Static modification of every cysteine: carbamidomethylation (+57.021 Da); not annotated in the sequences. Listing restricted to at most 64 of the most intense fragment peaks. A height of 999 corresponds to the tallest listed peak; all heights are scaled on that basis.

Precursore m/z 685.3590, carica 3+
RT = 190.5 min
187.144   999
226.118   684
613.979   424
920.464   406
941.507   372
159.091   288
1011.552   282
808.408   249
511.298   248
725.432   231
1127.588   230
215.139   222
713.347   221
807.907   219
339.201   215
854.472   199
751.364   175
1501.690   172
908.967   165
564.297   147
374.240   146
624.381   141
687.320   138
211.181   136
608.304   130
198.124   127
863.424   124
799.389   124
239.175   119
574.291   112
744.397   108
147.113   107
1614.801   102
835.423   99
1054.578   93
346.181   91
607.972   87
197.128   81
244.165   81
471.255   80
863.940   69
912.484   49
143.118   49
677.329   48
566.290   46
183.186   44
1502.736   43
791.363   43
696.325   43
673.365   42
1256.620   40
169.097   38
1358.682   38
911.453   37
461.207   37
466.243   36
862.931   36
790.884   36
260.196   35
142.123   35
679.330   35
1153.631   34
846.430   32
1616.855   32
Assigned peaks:
  147.11 y1
  260.20 y2
  374.24 y3
  511.30 y4
  624.38 y5
  725.43 y6
  854.47 y7
  941.51 y8
  471.26 y8²⁺
  1127.59 y9
  564.30 y9²⁺
  1256.62 y10
  679.33 y11²⁺
  751.36 y13²⁺
  1614.80 y14
  807.91 y14²⁺
  920.46 y16²⁺
  613.98 y16³⁺
  215.14 b2
  799.39 y14-NH3²⁺
  862.93 y15-H2O²⁺
  863.42 y15-NH3²⁺
  911.45 y16-H2O²⁺
  197.13 b2-H2O
  187.14 a2
  198.12 internal PQ-CO
  226.12 internal PQ
  339.20 internal IPQ
  466.24 internal TLHN
  159.09 imm(W)
  808.41 y14²⁺+i
Hits:
#1 TIPQIGSTEWSETLHNLK	99%
Modifications: none; Chemical formula: C91H144N24O30; Calculated monoisotopic mass: 2053.0480 Da; Bonds covered: 14 of 17; Species: Homo sapiens; Neutral mass: 2053.055 Da; Residues the ladder does not order: T1-I2, P3-Q4, G6-S7

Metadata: In terms of species, the sample is from Homo sapiens. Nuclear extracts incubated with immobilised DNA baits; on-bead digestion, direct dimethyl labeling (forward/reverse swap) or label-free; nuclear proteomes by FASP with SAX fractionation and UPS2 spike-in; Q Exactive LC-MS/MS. The sample: material: peripheral blood mononuclear cell nuclear extract; treatment: none (nuclear proteome); extract: nuclear extract, FASP digest; method: label-free, SAX fractionation; fraction: SAX pH 6. The fragments were produced by HCD.